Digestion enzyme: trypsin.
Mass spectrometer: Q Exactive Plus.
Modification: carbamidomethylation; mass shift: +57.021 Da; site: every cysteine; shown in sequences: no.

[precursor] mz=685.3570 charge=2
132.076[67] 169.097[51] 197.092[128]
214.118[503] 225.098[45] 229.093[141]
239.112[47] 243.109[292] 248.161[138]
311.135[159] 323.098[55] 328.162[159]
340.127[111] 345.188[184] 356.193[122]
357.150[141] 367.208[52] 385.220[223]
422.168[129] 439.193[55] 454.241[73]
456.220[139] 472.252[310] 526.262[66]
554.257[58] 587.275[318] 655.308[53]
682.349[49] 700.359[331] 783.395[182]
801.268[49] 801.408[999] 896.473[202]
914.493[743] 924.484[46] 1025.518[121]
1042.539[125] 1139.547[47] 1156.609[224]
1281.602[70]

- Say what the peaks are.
  248.161 (y2+ +TK); 385.220 (y3+ +H); 472.252 (y4+ +S); 587.275 (y5+ +D); 700.359 (y6+ +L); 801.408 (y7+ +T); 914.493 (y8+ +L); 1042.539 (y9+ +Q); 1156.609 (y10+ +N); 214.118 (b2+ +VN); 328.162 (b3+ +N); 456.220 (b4+ +Q); 367.208 (y3-H2O+); 454.241 (y4-H2O+); 682.349 (y6-H2O+); 783.395 (y7-H2O+); 896.473 (y8-H2O+); 1025.518 (y9-NH3+); 197.092 (b2-NH3+); 311.135 (b3-NH3+); 439.193 (b4-NH3+); 225.098 (int. SH); 229.093 (int. NN); 239.112 (int. HT); 243.109 (int. NQ); 340.127 (int. DSH); 356.193 (int. NQL); 357.150 (int. NNQ)

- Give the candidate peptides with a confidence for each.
  VNNQLTLDSHTK 99%

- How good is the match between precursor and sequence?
  Error in ppm: -0.2 (calculated m/z 685.3571).

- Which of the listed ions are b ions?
  b2, b3 and b4.

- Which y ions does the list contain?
  y2, y3, y4, y5, y6, y7, y8, y9 and y10.